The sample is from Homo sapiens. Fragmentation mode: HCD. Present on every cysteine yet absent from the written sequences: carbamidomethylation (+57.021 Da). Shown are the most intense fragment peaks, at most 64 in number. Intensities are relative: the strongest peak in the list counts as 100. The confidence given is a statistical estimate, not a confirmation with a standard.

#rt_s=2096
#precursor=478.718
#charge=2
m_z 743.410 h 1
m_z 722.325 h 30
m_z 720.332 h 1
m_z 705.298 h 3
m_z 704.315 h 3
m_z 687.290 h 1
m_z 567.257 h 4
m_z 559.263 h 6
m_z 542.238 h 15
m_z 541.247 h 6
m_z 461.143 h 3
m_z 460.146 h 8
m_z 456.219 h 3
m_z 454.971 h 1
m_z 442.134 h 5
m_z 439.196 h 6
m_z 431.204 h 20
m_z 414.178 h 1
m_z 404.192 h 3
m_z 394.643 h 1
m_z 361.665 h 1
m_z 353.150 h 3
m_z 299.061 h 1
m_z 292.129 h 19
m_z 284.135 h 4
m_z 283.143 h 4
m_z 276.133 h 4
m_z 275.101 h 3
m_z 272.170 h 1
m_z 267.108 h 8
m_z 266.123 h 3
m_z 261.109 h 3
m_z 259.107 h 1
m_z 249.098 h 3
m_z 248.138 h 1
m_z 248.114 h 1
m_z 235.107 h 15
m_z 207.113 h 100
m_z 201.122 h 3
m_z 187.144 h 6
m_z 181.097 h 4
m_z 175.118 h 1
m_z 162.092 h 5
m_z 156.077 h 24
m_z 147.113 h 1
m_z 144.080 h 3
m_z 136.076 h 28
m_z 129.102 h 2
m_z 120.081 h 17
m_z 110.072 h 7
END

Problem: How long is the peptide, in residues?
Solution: Residue count: 7.

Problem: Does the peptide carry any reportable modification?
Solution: No, nothing to report.

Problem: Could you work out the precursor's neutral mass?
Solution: 955.421 Da [(m/z − 1.00728) × 2].

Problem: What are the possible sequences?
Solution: SFYQFQH (secure)

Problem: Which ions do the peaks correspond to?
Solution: 110.072 imm(H); 120.081 imm(F); 136.076 imm(Y); 156.077 y1; 207.113 a2; 235.107 b2; 248.138 int QF-28; 266.123 y2-18; 267.108 y2-17; 276.133 int QF; 284.135 y2; 292.129 int YQ; 353.150 y5-17^2; 361.665 y5^2; 404.192 int QFQ; 414.178 y3-17; 431.204 y3; 439.196 int FYQ; 541.247 y4-18; 542.238 y4-17; 559.263 y4; 567.257 int YQFQ; 705.298 y5-17; 722.325 y5

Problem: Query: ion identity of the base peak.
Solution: m/z 207.113, ion a2, the first 2 residues (SF), charge 1+, minus CO.

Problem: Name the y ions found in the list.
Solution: y1, y2, y3, y4 and y5.